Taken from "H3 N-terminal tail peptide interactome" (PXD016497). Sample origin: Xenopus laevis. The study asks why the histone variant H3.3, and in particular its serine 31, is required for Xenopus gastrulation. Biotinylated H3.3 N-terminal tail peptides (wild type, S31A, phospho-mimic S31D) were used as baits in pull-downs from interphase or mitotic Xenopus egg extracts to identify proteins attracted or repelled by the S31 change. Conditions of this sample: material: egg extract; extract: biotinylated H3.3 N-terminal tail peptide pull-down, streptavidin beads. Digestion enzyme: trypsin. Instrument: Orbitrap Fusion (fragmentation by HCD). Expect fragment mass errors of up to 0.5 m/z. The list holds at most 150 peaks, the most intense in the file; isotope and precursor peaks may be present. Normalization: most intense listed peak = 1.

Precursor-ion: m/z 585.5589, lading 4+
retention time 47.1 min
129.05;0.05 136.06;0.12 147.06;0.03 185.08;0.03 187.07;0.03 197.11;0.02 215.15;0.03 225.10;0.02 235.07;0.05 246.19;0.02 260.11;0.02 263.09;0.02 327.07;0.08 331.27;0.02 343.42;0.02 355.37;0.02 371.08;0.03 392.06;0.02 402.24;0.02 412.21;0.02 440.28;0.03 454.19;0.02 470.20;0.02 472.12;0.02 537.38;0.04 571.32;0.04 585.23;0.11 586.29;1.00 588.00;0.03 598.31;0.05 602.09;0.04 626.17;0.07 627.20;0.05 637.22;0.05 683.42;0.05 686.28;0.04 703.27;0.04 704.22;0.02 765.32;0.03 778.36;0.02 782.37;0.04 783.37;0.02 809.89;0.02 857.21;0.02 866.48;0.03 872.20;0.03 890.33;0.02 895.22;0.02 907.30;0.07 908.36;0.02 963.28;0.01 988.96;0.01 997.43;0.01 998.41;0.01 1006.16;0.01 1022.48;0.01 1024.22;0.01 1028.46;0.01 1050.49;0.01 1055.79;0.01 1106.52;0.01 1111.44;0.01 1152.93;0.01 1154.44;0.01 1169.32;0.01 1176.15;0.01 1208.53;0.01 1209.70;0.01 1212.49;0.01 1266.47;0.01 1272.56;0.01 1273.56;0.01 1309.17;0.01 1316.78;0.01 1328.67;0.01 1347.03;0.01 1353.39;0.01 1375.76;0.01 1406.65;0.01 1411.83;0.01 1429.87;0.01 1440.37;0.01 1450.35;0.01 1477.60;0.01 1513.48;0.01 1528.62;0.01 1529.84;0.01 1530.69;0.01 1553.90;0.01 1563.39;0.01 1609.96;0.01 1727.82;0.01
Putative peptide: RVVISAPSADAPM(ox)FVVGVNHEK
Estimated confidence: almost certain
PTMs: oxidation on M13; Error: -1.6 ppm; Matched intensity: 21%; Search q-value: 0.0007; Observed mass: 2338.206 Da; Residues whose order the peaks leave open: R1-V3, S5-S8, A9-A11, P12-M13, F14-V15, N19-E21
Labelled peaks:
mz,ion
147.06,y1
235.07,b4++
327.07,a3
355.37,b3
392.06,y7++
440.28,a4
537.38,b5-H2O
626.17,y5
637.22,y11++
683.42,y6
782.37,y7
783.37,y7 isotope
907.30,b18++
1028.46,y9
1050.49,b11-NH3
1272.56,y11
1273.56,y11 isotope
1529.84,y14
1530.69,y14 isotope